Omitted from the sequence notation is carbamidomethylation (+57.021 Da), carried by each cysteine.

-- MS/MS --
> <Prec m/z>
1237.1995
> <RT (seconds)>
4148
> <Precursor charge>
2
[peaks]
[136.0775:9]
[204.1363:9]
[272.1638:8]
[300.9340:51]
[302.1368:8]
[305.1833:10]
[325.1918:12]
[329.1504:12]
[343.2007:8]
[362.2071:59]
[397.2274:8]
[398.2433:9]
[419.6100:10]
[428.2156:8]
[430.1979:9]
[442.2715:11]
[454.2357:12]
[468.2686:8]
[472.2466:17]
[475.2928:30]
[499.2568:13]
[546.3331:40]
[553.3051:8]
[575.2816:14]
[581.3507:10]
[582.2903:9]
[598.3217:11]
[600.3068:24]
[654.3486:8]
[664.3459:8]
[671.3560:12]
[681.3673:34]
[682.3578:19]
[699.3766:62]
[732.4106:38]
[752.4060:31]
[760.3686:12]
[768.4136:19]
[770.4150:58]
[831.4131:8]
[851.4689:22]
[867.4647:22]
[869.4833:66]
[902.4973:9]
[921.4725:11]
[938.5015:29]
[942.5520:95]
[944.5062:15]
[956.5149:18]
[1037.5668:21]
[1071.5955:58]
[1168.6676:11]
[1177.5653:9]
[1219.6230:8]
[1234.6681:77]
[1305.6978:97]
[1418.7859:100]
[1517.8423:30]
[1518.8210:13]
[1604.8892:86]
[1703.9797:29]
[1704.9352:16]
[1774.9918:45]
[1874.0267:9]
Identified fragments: 204.1363: y2, 305.1833: y3, 362.2071: y4, 475.2928: y5, 546.3331: y6, 732.4106: y7, 942.5520: y9, 1071.5955: y10, 1234.6681: y11, 1305.6978: y12, 1418.7859: y13, 1517.8423: y14, 1604.8892: y15, 1774.9918: y17, 272.1638: b3, 343.2007: b4, 472.2466: b5, 600.3068: b6, 699.3766: b7, 770.4150: b8, 869.4833: b9, 956.5149: b10, 1168.6676: b12, 325.1918: b4-H2O, 454.2357: b5-H2O, 582.2903: b6-H2O, 681.3673: b7-H2O, 752.4060: b8-H2O, 851.4689: b9-H2O, 938.5015: b10-H2O, 1037.5668: b11-H2O, 302.1368: int(TAE), 329.1504: int(AEQ), 397.2274: int(PIW), 398.2433: int(QVAV), 428.2156: int(AEQV), 430.1979: int(TAEQ), 468.2686: int(PIWA), 581.3507: int(PIWAI), 136.0775: Y immonium
First choice: GLTAEQVAVSVIAYEPIWAIGTGK, probability 0.90
Mods: none | Chemical formula: C114H181N27O34 | Precursor mass error: +23.4 ppm | Intensity explained: 79% | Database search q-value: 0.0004 | Protein match: Triosephosphate isomerase (tpiA, A0AAW9K5N2) | Taxon: Carnobacterium maltaromaticum

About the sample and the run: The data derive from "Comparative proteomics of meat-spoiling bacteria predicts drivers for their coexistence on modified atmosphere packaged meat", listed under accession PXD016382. Sample details: material: bacterial cells; medium: meat simulation medium; time: exponential growth phase. Enzyme used for proteolysis: trypsin. Spectra from Q Exactive HF-X, fragmentation method HCD.